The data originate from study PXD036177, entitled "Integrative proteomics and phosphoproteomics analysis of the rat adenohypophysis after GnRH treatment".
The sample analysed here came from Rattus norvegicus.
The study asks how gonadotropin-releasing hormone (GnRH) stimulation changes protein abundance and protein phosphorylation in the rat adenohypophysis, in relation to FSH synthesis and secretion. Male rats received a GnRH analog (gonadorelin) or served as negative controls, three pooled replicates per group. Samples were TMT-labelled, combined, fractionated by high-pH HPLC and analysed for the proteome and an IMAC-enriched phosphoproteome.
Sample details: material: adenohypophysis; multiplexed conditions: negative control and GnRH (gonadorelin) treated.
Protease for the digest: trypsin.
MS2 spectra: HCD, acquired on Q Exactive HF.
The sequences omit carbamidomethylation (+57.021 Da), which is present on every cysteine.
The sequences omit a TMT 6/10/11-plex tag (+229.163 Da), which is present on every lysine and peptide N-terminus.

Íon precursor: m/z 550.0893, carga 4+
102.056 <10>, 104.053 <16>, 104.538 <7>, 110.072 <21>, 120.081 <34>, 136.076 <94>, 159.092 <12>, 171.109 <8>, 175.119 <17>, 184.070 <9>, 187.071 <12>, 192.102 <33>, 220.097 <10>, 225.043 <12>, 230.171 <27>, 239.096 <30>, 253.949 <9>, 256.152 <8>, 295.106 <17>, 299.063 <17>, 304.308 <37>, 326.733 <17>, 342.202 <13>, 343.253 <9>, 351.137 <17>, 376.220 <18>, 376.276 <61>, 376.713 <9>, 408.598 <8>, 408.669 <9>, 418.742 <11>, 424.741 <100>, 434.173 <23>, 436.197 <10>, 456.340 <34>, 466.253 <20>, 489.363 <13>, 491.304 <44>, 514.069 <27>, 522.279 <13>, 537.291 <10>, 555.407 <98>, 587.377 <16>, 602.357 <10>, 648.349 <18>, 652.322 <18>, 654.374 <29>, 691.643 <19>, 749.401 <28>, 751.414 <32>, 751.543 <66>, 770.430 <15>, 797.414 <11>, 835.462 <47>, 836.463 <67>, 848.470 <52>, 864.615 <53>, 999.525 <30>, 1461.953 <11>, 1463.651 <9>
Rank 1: LIVPVLLDASVPPYDK
Match confidence: very strong, 99%
PTMs: only the fixed ones | Error: +4.8 ppm | Intensity explained: 44% | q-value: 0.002 | From protein: Syntaxin-binding protein 2 (Stxbp2, Q62753) | Protein positions: 388-403 | Residues whose order the peaks leave open: P4-L6, L7-V11
Annotation:
ion	m/z
y5++	424.741
b3	555.407
imm(Y)	136.076
y1	376.276
b6	864.615
y5	848.470
y2	491.304
b2	456.340
y4	751.414
y3	654.374
tag ion	230.171
y4++	376.220
int LLD	342.202
int DA	187.071
b1	343.253